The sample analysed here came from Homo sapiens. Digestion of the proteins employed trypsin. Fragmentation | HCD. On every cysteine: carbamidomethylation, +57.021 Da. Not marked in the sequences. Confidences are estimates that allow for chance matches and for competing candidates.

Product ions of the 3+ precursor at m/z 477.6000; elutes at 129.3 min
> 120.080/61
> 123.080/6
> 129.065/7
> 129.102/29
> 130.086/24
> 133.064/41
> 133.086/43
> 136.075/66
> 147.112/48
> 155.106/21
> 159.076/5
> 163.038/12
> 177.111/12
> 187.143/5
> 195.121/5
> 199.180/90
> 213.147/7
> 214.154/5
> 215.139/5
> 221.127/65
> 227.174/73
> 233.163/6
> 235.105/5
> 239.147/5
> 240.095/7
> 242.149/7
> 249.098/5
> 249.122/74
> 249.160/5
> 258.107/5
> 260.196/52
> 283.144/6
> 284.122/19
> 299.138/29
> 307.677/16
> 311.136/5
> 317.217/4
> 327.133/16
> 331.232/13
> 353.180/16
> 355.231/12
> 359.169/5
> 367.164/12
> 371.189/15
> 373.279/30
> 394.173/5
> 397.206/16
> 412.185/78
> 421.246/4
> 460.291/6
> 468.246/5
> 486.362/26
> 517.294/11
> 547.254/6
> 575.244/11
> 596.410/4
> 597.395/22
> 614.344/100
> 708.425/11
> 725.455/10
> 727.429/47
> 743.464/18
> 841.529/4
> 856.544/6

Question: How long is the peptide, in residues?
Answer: 11 amino acid residues.

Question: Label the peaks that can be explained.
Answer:
147.112  y1 +K
260.196  y2 +L
373.279  y3 +I
187.143  y3++
486.362  y4 +L
743.464  y6 +EQ
856.544  y7 +L
249.122  b2 +TF
412.185  b3 +Y
575.244  b4 +Y
129.102  y1-H2O
130.086  y1-NH3
597.395  y5-NH3
725.455  y6-H2O
394.173  b3-H2O
221.127  a2
547.254  a4
199.180  int(LI-CO)
214.154  int(QL-CO)
227.174  int(LI)
240.095  int(EQ-H2O)
242.149  int(QL)
258.107  int(EQ)
283.144  int(FY-CO)
299.138  int(YY-CO)
311.136  int(FY)
327.133  int(YY)
353.180  int(LEQ-H2O)
355.231  int(QLI)
371.189  int(LEQ)
120.080  immonium F
136.075  immonium Y

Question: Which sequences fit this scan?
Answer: TFYYLEQLILK 0.99

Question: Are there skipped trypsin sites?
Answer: The peptide contains none.

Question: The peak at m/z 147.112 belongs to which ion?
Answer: At m/z 147.112 the ion is y1, which denotes the last residue (K), charge 1+.

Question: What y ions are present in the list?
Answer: y1, y2, y3, y4, y6 and y7.

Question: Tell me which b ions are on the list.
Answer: b2, b3 and b4.